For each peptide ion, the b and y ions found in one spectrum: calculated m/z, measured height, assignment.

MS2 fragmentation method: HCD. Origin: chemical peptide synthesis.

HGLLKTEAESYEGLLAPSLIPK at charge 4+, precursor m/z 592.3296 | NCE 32
147.113 <6> [y(1)] / 195.088 <5> [b(2)]
244.166 <40> [y(2)] / 308.172 <5> [b(3)]
327.713 <51> [y(6) 2+] / 357.250 <6> [y(3)]
363.231 <8> [y(7) 2+] / 419.773 <1> [y(8) 2+]
421.256 <11> [b(4)] / 425.743 <1> [b(8) 2+]
453.558 <1> [b(12) 3+] / 470.334 <3> [y(4)]
472.565 <2> [b(13) 3+] / 490.264 <4> [b(9) 2+]
533.780 <10> [b(10) 2+] / 549.351 <2> [b(5)]
557.366 <10> [y(5)] / 615.312 <16> [b(11) 2+]
654.419 <86> [y(6)] / 679.833 <9> [b(12) 2+]
708.344 <100> [b(13) 2+] / 725.456 <36> [y(7)]
764.886 <27> [b(14) 2+] / 779.441 <3> [b(7)]
821.428 <5> [b(15) 2+] / 838.540 <18> [y(8)]
850.478 <4> [b(8)] / 856.946 <3> [b(16) 2+]
979.521 <5> [b(9)] / 1008.645 <2> [y(10)]
1066.553 <3> [b(10)] / 1415.680 <3> [b(13)]

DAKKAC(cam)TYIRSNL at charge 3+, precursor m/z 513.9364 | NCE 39
132.102 <23> [y(1)] / 187.071 <34> [b(2)]
246.145 <2> [y(2)] / 257.653 <2> [b(5) 2+]
315.166 <7> [b(3)] / 333.177 <3> [y(3)]
337.668 <3> [b(6) 2+] / 443.261 <9> [b(4)]
489.278 <68> [y(4)] / 514.298 <21> [b(5)]
602.362 <100> [y(5)] / 604.316 <7> [b(10) 2+]
613.322 <18> [y(10) 2+] / 647.832 <14> [b(11) 2+]
674.329 <4> [b(6)] / 677.369 <14> [y(11) 2+]
704.854 <7> [b(12) 2+] / 712.888 <2> [y(12) 2+]
765.425 <60> [y(6)] / 775.377 <4> [b(7)]
866.473 <28> [y(7)] / 938.440 <6> [b(8)]
1026.504 <11> [y(8)] / 1097.541 <21> [y(9)]
1225.636 <3> [y(10)]

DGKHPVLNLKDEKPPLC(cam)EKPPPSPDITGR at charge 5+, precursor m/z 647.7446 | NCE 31
175.119 <7> [y(1)] / 301.151 <5> [b(3)]
329.680 <28> [y(6) 2+] / 333.188 <10> [y(3)]
431.233 <3> [b(8) 2+] / 438.210 <6> [b(4)]
446.272 <12> [y(4)] / 470.248 <10> [y(9) 2+]
518.775 <13> [y(10) 2+] / 524.623 <3> [b(14) 3+]
561.299 <13> [y(5)] / 582.822 <5> [y(11) 2+]
587.638 <14> [y(16) 3+] / 609.336 <4> [b(11) 2+]
634.331 <7> [b(6)] / 647.344 <100> [y(12) 2+]
658.352 <36> [y(6)] / 711.693 <6> [y(19) 3+]
727.359 <8> [y(13) 2+] / 733.725 <5> [b(19) 3+]
737.904 <6> [b(13) 2+] / 745.384 <13> [y(7)]
766.075 <4> [b(20) 3+] / 786.431 <6> [b(14) 2+]
832.427 <5> [y(15) 2+] / 842.437 <13> [y(8)]
880.954 <7> [y(16) 2+] / 939.489 <7> [y(9)]
1036.542 <9> [y(10)]

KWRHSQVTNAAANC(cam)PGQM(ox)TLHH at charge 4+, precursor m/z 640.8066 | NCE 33
136.078 <3> [y(3) 3+] / 156.077 <59> [y(1)]
158.094 <2> [b(2) 2+] / 293.136 <13> [y(2)]
327.655 <1> [y(5) 2+] / 348.190 <1> [b(5) 2+]
379.869 <1> [b(9) 3+] / 391.684 <3> [y(6) 2+]
403.548 <5> [b(10) 3+] / 406.220 <5> [y(3)]
412.220 <6> [b(6) 2+] / 420.195 <2> [y(7) 2+]
427.227 <4> [b(11) 3+] / 450.906 <2> [b(12) 3+]
461.754 <9> [b(7) 2+] / 468.721 <57> [y(8) 2+]
471.283 <1> [b(3)] / 488.920 <2> [b(13) 3+]
507.267 <10> [y(4)] / 512.278 <9> [b(8) 2+]
542.264 <14> [b(14) 3+] / 548.737 <27> [y(9) 2+]
569.299 <31> [b(9) 2+] / 604.818 <74> [b(10) 2+]
608.342 <3> [b(4)] / 640.336 <100> [b(11) 2+]
654.303 <17> [y(5)] / 675.855 <68> [b(12) 2+]
732.876 <63> [b(13) 2+] / 749.348 <2> [y(20) 3+]
782.361 <11> [y(6)] / 812.892 <17> [b(14) 2+]
839.383 <16> [y(7)] / 889.929 <3> [b(16) 2+]
922.501 <3> [b(7)] / 936.436 <57> [y(8)]
1096.466 <2> [y(9)]

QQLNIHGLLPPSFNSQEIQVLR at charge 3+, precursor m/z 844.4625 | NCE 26
175.119 <4> [y(1)] / 257.124 <2> [b(2)]
288.203 <4> [y(2)] / 387.271 <3> [y(3)]
396.212 <1> [b(7) 2+] / 452.754 <3> [b(8) 2+]
486.777 <2> [y(8) 2+] / 509.296 <4> [b(9) 2+]
515.330 <6> [y(4)] / 557.822 <4> [b(10) 2+]
597.336 <1> [b(5)] / 606.348 <1> [b(11) 2+]
617.333 <1> [y(10) 2+] / 628.414 <6> [y(5)]
649.864 <1> [b(12) 2+] / 709.375 <4> [y(12) 2+]
723.399 <1> [b(13) 2+] / 734.394 <1> [b(6)]
757.457 <8> [y(6)] / 757.902 <100> [y(13) 2+]
780.420 <1> [b(14) 2+] / 791.416 <2> [b(7)]
814.444 <3> [y(14) 2+] / 823.936 <2> [b(15) 2+]
885.515 <6> [y(7)] / 904.500 <6> [b(8)]
952.487 <1> [b(17) 2+] / 972.547 <11> [y(8)]
1009.029 <1> [b(18) 2+] / 1017.584 <35> [b(9)]
1086.590 <8> [y(9)] / 1114.637 <1> [b(10)]
1233.659 <3> [y(10)] / 1320.691 <3> [y(11)]
1417.743 <8> [y(12)] / 1514.796 <8> [y(13)]